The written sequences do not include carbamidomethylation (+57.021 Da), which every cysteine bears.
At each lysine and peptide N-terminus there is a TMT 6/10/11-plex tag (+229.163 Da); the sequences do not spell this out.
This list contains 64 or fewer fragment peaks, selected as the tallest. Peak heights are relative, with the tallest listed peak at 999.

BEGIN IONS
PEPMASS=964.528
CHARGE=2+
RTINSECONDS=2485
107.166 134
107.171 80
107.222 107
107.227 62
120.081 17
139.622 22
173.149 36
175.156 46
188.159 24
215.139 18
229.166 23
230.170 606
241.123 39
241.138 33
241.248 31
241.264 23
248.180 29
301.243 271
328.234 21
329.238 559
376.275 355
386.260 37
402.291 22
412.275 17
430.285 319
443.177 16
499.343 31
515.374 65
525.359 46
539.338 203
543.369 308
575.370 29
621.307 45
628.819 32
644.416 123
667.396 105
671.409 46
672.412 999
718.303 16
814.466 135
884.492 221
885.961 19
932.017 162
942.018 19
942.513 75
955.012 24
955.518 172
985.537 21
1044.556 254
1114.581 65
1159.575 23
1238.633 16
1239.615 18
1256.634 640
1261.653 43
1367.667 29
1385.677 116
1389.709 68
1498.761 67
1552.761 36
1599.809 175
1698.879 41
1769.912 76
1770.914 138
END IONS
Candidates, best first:
1) VTLEPDTEFQYK (99%)
Formula: C83[13C]8H140N16[15N]2O27
Calculated mass: 1927.0344 Da
Share of listed intensity explained: 81%
Backbone bonds with an ion: 11 of 11
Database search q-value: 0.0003
Source protein: dTDP-4-dehydrorhamnose 3,5-epimerase (rfbC, A0A6P1ZQ69)
Organism: Oceanidesulfovibrio marinus
Termini: one end was not made by the enzyme
Order not fixed by the main ion series: none
Ions assigned: 672.412 b4 | 1256.634 y8 | 230.170 tag ion | 329.238 b1 | 376.275 y1 | 430.285 b2 | 543.369 b3 | 301.243 a1 | 1044.556 y6 | 884.492 b6 | 539.338 y2 | 1599.809 y11 | 955.518 prec-H2O++ | 814.466 y4 | 644.416 a4 | 1385.677 y9 | 667.396 y3 | 1389.709 b10 | 1498.761 y10 | 1114.581 b8 | 515.374 a3 | 525.359 b3-H2O | 1261.653 b9 | 1552.761 b11 | 628.819 y8++ | 1367.667 y9-H2O | 1159.575 y7 | 402.291 a2 | 985.537 b7 | 1239.615 y8-NH3 | 215.139 int TL | 412.275 b2-H2O | 120.081 imm(F) | 1238.633 y8-H2O | 718.303 int PDTEFQ | 443.177 int EPDT

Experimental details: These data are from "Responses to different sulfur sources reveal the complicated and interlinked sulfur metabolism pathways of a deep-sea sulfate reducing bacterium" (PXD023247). The sample was taken from Oceanidesulfovibrio marinus. Recorded for this sample: run type: fraction series; strain: CS1; material: cells. Enzyme used for proteolysis: trypsin. Acquisition details: instrument Q Exactive Plus, fragmentation HCD.